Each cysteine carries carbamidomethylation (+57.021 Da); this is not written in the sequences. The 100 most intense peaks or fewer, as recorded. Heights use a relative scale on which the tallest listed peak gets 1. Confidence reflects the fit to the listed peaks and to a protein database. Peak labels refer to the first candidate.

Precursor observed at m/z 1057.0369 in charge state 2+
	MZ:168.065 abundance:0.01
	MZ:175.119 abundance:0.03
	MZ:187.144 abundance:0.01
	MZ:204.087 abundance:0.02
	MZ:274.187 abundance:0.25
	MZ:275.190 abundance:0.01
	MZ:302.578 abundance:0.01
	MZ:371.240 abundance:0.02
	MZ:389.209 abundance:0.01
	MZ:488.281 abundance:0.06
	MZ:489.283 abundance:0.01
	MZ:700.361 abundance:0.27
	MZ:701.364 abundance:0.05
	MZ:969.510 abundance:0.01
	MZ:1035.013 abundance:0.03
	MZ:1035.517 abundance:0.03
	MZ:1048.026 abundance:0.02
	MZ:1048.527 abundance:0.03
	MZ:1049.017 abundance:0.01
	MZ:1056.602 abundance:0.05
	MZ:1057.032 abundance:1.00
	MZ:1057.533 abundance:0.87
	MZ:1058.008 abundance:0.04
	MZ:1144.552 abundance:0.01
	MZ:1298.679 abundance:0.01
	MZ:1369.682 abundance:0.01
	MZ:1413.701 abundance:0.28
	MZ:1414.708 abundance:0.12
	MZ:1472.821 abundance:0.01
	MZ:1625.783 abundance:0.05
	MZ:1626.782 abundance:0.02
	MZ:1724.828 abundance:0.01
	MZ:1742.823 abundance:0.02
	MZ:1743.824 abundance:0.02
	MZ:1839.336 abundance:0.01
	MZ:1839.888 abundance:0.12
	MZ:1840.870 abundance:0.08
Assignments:
ion	m/z
precursor++	1057.032
precursor++ iso1	1057.533
b12+	1413.701
y6+	700.361
y2+	274.187
b16+	1839.888
b12+ iso1	1414.708
y4+	488.281
y6+ iso1	701.364
b14+	1625.783
y1+	175.119
precursor-NH3++	1048.527
b14+ iso1	1626.782
y15+	1742.823
b3+	371.240
precursor-H2O++	1048.026
y15+ iso1	1743.824
y10+	1144.552
b8+	969.510
b11+	1298.679
y2+ iso1	275.190
a2+	187.144
y4+ iso1	489.283
y3+	389.209
Best candidate: TIRPCLVELSEDPDVDVR [fairly confident]
Modified residues: only the fixed ones; Elemental formula: C89H149N25O32S; Share of listed intensity explained: 92%; Bond coverage: 8 of 17; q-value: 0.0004; Order not shown by the fragments: T1-R3, P4-E8, L9-E11, P13-D14

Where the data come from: The protein sample was treated with trypsin for digestion. The peptides were measured on Q Exactive HF.